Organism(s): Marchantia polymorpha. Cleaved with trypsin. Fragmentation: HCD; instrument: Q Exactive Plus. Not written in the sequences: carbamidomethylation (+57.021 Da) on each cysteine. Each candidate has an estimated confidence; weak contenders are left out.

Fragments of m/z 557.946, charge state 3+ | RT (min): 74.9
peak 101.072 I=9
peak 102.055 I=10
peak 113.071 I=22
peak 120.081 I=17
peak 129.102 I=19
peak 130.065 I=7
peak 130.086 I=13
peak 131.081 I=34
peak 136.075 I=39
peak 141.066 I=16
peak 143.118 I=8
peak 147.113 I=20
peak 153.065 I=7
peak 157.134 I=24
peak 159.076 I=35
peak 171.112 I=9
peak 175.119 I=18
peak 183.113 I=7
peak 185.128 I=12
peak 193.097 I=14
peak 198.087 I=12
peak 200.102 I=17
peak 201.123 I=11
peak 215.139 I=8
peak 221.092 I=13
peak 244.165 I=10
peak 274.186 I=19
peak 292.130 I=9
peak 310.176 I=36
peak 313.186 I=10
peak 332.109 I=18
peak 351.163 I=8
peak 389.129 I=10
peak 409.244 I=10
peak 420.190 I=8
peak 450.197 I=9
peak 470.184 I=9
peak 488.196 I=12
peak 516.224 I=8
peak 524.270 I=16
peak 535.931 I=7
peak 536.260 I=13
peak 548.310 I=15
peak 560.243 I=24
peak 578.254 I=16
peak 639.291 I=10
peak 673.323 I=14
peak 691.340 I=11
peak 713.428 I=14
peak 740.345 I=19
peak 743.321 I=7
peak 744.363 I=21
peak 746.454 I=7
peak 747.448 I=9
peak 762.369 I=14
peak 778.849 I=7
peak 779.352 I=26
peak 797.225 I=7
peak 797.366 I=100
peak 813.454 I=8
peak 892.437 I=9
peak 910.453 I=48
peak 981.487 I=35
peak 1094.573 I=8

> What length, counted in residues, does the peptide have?
Length: 16 residues.

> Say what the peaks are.
y1 +K 147.11 | y2 +Y 310.18 | y3 +V 409.24 | y4 +D 524.27 | y5 +D 639.29 | y6 +T 740.35 | y7 +G 797.37 | y8 +I 910.45 | y9 +A 981.49 | y10 +I 1094.57 | b2 +GT 159.08 | b5 +GYA 450.20 | b6 +Q 578.25 | b7 +I 691.34 | y1-H2O 129.10 | y1-NH3 130.09 | y7-H2O 779.35 | y8-H2O 892.44 | b2-H2O 141.07 | b3-H2O 198.09 | b6-H2O 560.24 | b7-H2O 673.32 | b8-H2O 744.36 | a2 131.08 | int(IG-CO) 143.12 | int(IA-CO) 157.13 | int(IG) 171.11 | int(IA) 185.13 | int(GY-CO) 193.10 | int(AQ) 200.10 | int(GY) 221.09 | int(GYA) 292.13 | int(AQI) 313.19 | int(TDD) 332.11 | int(GTDD) 389.13 | int(GYAQ) 420.19 | Q immonium 101.07 | Y immonium 136.08

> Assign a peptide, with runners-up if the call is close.
GTGYAQIAIGTDDVYK
How sure: high, 99%

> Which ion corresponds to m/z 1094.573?
It is y10 at m/z 1094.573: the last 10 residues (IAIGTDDVYK), charge 1+.

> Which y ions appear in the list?
y1, y2, y3, y4, y5, y6, y7, y8, y9 and y10.

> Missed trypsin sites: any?
There are none.